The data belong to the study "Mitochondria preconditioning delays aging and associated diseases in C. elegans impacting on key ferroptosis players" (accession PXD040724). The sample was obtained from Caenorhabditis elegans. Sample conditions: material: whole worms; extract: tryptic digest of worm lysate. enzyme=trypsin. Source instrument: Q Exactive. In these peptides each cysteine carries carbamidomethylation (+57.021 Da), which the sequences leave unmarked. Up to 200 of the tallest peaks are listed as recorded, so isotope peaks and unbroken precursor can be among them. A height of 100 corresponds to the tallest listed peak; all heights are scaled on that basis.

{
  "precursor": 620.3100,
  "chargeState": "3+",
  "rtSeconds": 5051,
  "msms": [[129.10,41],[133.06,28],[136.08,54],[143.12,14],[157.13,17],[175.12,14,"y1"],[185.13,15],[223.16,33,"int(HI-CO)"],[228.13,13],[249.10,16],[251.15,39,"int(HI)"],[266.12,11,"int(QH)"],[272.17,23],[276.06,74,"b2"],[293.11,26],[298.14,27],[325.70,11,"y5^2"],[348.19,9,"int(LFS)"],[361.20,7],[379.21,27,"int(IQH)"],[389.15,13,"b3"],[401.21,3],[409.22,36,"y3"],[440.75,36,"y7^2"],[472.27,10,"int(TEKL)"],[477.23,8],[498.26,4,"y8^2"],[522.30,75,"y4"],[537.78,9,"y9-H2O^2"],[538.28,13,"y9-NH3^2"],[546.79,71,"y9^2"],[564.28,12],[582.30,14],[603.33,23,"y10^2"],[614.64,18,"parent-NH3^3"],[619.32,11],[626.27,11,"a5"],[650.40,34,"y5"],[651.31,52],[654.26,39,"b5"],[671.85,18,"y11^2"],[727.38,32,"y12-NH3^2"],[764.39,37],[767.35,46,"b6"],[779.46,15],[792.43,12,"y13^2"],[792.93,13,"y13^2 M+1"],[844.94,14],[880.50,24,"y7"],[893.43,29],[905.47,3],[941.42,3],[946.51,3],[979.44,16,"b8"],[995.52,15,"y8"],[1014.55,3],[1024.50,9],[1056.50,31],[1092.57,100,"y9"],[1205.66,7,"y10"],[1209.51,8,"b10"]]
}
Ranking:
1. DCIQHIPDTEKLFSR: 99%
Calculated mass: 1857.9043 Da; Precursor error: +2.1 ppm; Source protein: Phosphoethanolamine N-methyltransferase 2 (pmt-2, Q22993); Protein's organism: Caenorhabditis elegans; Precursor neutral mass: 1857.908 Da